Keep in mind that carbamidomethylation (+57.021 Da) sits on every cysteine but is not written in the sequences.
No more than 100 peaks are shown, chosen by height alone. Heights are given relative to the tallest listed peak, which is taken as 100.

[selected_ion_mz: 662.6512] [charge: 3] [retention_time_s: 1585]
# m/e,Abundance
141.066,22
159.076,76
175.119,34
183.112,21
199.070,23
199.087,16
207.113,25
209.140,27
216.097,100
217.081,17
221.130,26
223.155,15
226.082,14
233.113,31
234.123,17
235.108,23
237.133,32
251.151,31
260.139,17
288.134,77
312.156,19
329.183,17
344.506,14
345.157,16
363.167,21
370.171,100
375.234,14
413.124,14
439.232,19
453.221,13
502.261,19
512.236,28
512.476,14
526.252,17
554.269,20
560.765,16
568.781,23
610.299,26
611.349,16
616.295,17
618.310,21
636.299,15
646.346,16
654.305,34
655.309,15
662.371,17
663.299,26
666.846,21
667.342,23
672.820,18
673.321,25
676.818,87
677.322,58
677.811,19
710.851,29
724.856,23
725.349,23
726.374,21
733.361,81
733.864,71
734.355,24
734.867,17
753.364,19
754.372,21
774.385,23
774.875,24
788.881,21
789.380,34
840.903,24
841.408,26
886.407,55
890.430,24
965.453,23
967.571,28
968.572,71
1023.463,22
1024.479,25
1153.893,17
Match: GTFSQLSELHCDKLHVD (prob. 99%)
Formula: C85H132N24O29S
Calculated monoisotopic mass: 1984.9313 Da
Mass error: +0.2 ppm
Share of listed intensity explained: 42%
Backbone bonds with an ion: 11 of 16
Source protein: Hemoglobin subunit delta (HBD, P02042)
Protein positions: 84-100
Taxon: Homo sapiens
Neutral mass: 1984.932 Da
Peak labels:
141.066 → b2-H2O
159.076 → b2
233.113 → y2
288.134 → b3-H2O
329.183 → SQL internal
345.157 → FSQ-H2O internal
363.167 → FSQ internal
370.171 → y3
413.124 → HCD internal
512.236 → y8^2
568.781 → y9^2
611.349 → y5
676.818 → y11^2
677.322 → y11^2 M+1
726.374 → y6
733.361 → y12^2
733.864 → y12^2 M+1
788.881 → y13-NH3^2
789.380 → y13-NH3^2 M+1
840.903 → y14^2
841.408 → y14^2 M+1
886.407 → y7
1023.463 → y8

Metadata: The sample material stems from Homo sapiens. Recorded for this sample: material: lung tissue; clinical group: adjacent non-tumor lung; method: label-free LC-MS/MS, Q Exactive, basic reversed-phase fractionation; fraction: bRPLC fraction 11. Fragmented using HCD.